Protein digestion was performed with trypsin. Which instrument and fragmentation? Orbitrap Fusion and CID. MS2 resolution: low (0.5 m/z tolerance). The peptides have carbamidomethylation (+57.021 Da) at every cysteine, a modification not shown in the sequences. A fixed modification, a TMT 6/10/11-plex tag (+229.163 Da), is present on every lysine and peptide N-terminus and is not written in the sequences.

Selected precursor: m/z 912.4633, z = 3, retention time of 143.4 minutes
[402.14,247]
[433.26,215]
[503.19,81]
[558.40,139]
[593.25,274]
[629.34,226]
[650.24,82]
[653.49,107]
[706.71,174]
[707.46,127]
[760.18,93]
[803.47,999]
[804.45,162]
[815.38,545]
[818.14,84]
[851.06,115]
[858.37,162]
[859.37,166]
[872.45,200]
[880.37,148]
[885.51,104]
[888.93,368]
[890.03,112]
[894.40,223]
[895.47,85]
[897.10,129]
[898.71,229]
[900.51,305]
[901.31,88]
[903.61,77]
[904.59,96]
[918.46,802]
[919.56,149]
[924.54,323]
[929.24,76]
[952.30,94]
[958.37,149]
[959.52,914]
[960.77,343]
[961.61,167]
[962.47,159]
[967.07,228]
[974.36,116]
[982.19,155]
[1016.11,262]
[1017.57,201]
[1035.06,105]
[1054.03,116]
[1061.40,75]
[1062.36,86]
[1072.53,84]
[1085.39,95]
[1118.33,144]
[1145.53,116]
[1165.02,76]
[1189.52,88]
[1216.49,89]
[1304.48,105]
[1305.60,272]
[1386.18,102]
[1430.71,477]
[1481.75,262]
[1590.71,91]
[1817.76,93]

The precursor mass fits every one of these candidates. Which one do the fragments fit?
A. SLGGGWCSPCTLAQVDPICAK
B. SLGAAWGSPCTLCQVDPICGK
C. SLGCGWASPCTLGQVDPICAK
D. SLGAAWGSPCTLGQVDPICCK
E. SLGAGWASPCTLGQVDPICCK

B, SLGAAWGSPCTLCQVDPICGK. Per candidate, the matched b and y ions number 1 for A, 22 for B, 8 for C, 13 for D and 10 for E.

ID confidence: 0.99
Fragment ions: 402.14 y5^2 or a2, 433.26 y2, 558.40 b4, 593.25 y3, 629.34 b5, 650.24 b11-18^2, 653.49 y9^2, 803.47 y5, 804.45 y5 iso1, 815.38 b6, 851.06 b14-18^2, 872.45 b7, 888.93 y13^2, 900.51 b15-18^2, 918.46 y6, 919.56 y6 iso1, 959.52 b8, 967.07 b16^2, 1017.57 y7, 1054.03 y16^2, 1072.53 b18^2, 1145.53 y8, 1216.49 b10, 1305.60 y9, 1430.71 b12, 1590.71 b13, 1817.76 b15